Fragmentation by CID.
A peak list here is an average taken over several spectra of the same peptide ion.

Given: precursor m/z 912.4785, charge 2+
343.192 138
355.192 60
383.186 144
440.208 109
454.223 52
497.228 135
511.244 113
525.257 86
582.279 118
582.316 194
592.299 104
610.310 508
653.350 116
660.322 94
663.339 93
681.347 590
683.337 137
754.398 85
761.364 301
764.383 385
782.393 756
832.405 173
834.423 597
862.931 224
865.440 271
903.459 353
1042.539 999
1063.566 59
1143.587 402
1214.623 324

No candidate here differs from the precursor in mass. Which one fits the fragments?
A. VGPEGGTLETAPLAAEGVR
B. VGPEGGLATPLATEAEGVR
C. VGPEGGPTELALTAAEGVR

B
b and y ions that find a matching peak: 5 for A, 15 for B and 5 for C.

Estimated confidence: very high
Annotation: 343.19 = int(GLAT), 355.19 = a4, 383.19 = b4, 440.21 = b5, 454.22 = int(PEGGL), 497.23 = b6, 525.26 = int(PEGGLA), 582.32 = a7, 592.30 = b7-H2O, 610.31 = b7, 653.35 = a8, 660.32 = y6, 663.34 = b8-H2O, 681.35 = b8, 754.40 = a9, 761.36 = y7, 764.38 = b9-H2O, 782.39 = b9, 832.41 = y8, 834.42 = y17^2+, 862.93 = y18^2+, 903.46 = p-H2O^2+, 1042.54 = y10, 1063.57 = b12, 1143.59 = y11, 1214.62 = y12